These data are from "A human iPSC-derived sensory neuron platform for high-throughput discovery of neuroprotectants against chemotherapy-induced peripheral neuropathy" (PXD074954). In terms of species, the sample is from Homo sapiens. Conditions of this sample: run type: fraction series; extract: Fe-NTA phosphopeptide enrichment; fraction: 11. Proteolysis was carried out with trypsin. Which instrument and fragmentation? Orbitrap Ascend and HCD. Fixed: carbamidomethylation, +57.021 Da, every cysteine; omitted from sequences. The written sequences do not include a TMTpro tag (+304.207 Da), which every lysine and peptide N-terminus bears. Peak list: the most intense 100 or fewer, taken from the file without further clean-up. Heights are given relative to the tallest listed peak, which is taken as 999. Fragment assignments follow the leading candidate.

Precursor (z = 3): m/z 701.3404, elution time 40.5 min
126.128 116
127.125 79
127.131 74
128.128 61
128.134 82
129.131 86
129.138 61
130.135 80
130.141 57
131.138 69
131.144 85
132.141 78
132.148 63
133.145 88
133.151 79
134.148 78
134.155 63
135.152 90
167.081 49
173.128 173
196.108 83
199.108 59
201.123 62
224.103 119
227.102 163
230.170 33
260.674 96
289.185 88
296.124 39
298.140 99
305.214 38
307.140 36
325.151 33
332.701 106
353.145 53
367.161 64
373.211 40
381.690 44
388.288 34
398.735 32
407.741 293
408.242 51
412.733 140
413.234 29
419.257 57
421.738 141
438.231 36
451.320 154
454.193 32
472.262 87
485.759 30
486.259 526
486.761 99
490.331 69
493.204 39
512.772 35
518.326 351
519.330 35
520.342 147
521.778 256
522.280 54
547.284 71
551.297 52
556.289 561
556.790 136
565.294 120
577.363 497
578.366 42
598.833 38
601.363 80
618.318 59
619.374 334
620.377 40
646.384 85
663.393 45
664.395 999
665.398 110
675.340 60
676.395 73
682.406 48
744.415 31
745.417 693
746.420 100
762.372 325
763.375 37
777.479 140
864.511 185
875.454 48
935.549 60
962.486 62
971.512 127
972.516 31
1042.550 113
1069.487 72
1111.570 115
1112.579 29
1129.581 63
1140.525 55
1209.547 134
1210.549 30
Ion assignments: 451.32 [y1], 618.32 [y2], 675.34 [y3], 762.37 [y4], 381.69 [y4(2+)], 875.45 [y5], 438.23 [y5(2+)], 962.49 [y6], 419.26 [b2], 518.33 [b3], 619.37 [b4], 676.40 [b5], 1069.49 [b8], 1140.53 [b9], 520.34 [y2-H3PO4], 260.67 [y2-H3PO4(2+)], 577.36 [y3-H3PO4], 289.19 [y3-H3PO4(2+)], 664.40 [y4-H3PO4], 332.70 [y4-H3PO4(2+)], 777.48 [y5-H3PO4], 864.51 [y6-H3PO4], 935.55 [y7-H3PO4], 601.36 [b4-H2O], 745.42 [b6-H3PO4], 971.51 [b8-H3PO4], 1042.55 [b9-H3PO4], 1129.58 [b10-H3PO4], 1209.55 [b10-H2O], 490.33 [a3], 173.13 [int(VT-CO)], 199.11 [int(PE-CO)], 201.12 [int(VT)], 227.10 [int(PE)], 298.14 [int(PEA)], 305.21 [tag ion], 126.13 [reporter ion], 127.13 [reporter ion], 127.13 [reporter ion], 128.13 [reporter ion], 128.13 [reporter ion], 129.13 [reporter ion], 129.14 [reporter ion], 130.14 [reporter ion], 130.14 [reporter ion], 131.14 [reporter ion], 131.14 [reporter ion], 132.14 [reporter ion], 132.15 [reporter ion], 133.15 [reporter ion], 133.15 [reporter ion], 134.15 [reporter ion], 134.16 [reporter ion], 135.15 [reporter ion], 519.33 [b3 isotope], 578.37 [y3-H3PO4 isotope], 620.38 [b4 isotope], 665.40 [y4-H3PO4 isotope], 746.42 [b6-H3PO4 isotope], 763.38 [y4 isotope], 972.52 [b8-H3PO4 isotope], 1210.55 [b10-H2O isotope]
First choice: GGVTGS(+79.97)PEASISGS(+79.97)K [99%]
Modified residues: phosphorylation on S6 and phosphorylation on S14
Calculated monoisotopic mass: 2100.9991 Da
Precursor error: +0.1 ppm
Matched intensity: 67%
Backbone bonds with an ion: 11 of 14
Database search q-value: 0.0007
Protein match: Neuroblast differentiation-associated protein AHNAK (AHNAK, Q09666)
Position in protein: 5726-5740
Protein's organism: Homo sapiens
Precursor neutral mass: 2100.999 Da
Order not fixed by the main ion series: G1-G2, S6-E8